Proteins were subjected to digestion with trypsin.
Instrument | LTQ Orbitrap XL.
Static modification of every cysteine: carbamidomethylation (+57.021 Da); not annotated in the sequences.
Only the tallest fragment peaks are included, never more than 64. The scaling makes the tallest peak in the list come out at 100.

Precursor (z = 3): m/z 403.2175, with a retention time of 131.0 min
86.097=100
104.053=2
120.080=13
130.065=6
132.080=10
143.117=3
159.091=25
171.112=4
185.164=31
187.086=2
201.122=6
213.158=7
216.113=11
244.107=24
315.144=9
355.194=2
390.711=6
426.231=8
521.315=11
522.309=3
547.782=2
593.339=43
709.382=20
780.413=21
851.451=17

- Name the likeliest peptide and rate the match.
  #1 LGWAAGMAFRK [secure, 99%]

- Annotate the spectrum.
  521.315: y4; 709.382: y6 +GM; 355.194: y6++; 780.413: y7 +A; 390.711: y7++; 851.451: y8 +A; 426.231: y8++; 547.782: y10++ +GW; 171.112: b2 +LG; 143.117: a2; 216.113: internal-GW-CO; 244.107: internal-GW; 315.144: internal-GWA; 86.097: immonium L/I; 104.053: immonium M; 120.080: immonium F; 159.091: immonium W

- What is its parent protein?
  Phosphoglucosamine mutase (glmM, Q88DV3), residues 28 to 38.

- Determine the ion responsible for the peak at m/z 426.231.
  The peak at m/z 426.231 belongs to y8++, i.e. the last 8 residues (AAGMAFRK), charge 2+.